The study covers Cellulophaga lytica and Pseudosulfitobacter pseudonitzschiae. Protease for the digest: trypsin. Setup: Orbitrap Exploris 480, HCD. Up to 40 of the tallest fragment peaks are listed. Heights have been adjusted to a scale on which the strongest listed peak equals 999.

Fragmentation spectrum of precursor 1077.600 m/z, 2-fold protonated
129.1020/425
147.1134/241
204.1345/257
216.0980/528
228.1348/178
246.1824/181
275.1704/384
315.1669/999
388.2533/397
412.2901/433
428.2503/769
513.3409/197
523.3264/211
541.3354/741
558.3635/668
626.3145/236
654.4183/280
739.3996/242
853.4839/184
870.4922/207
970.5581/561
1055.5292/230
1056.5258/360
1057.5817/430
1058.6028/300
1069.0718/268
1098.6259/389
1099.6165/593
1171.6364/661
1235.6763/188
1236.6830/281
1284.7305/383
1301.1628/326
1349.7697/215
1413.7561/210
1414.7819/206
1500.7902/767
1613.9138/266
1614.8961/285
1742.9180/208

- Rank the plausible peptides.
  SQVLLLSEINSPDTVGIIAGK (fairly confident, 90%)

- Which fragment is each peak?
  b3 (315.1669) | b4 (428.2503) | y15 (1500.7902) | b5 (541.3354) | y6 (558.3635) | y12 (1171.6364) | y10 (970.5581) | b2 (216.0980) | y11 (1057.5817) | y1-H2O (129.1020) | y4 (388.2533) | y3 (275.1704) | y13 (1284.7305) | b6 (654.4183) | y2 (204.1345) | y1 (147.1134) | b5-H2O (523.3264) | y14 (1413.7561) | b8 (870.4922) | a5 (513.3409) | QV internal (228.1348)

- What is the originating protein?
  Glycosyl transferase group 1 (Celly_2727, F0RAI1, Cellulophaga lytica), residues 322 to 342.